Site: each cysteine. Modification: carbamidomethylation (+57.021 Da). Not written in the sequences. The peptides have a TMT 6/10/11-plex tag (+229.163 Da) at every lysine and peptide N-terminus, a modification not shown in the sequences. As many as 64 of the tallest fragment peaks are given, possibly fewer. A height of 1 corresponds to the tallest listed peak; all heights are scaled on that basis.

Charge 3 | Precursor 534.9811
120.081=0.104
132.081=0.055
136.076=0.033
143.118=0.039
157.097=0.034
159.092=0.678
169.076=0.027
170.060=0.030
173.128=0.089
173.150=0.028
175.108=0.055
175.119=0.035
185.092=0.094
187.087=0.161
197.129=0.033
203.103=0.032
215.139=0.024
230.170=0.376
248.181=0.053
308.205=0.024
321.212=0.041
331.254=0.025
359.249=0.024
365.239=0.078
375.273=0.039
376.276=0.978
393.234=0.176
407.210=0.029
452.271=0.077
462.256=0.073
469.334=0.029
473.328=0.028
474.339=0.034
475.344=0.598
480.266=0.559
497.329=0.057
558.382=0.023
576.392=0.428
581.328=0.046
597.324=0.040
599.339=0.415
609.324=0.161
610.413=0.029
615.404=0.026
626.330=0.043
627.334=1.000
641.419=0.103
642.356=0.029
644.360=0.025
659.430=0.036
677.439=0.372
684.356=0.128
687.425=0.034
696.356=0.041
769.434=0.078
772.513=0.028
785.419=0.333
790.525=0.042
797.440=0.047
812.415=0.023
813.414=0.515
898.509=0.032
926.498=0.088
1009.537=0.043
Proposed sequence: YSFWLTTVK
Reliability: secure
Competing matches: nothing close
Modifications: only the fixed ones; Precursor error: -0.5 ppm; Explained intensity: 83%; From protein: Collagen alpha-4(IV) chain (COL4A4, P53420); Protein's organism: Homo sapiens; Neutral mass: 1601.921 Da
Peak assignments: 120.081 = F immonium | 136.076 = Y immonium | 159.092 = W immonium | 175.108 = int(TT-CO) | 185.092 = int(TT-H2O) | 197.129 = int(LT-H2O) | 203.103 = int(TT) | 215.139 = int(LT) | 230.170 = whole tag | 359.249 = y1-NH3 | 365.239 = a1 | 376.276 = y1 | 393.234 = b1 | 452.271 = a2 | 462.256 = b2-H2O | 475.344 = y2 | 480.266 = b2 | 558.382 = y3-H2O | 576.392 = y3 | 599.339 = a3 | 609.324 = b3-H2O | 627.334 = b3 | 659.430 = y4-H2O | 677.439 = y4 | 772.513 = y5-H2O | 785.419 = a4 | 790.525 = y5 | 813.414 = b4 | 898.509 = a5 | 926.498 = b5 | 1009.537 = b6-H2O

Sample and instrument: The sample under study is from Homo sapiens. The sample: material: lung tissue; clinical group: never-smoker lung adenocarcinoma without EGFR or ALK alteration; extract: tryptic peptides, high-pH reversed-phase fraction, global proteome; fraction: 7. The enzyme used for digestion was trypsin. Instrument and fragmentation method: Q Exactive, HCD.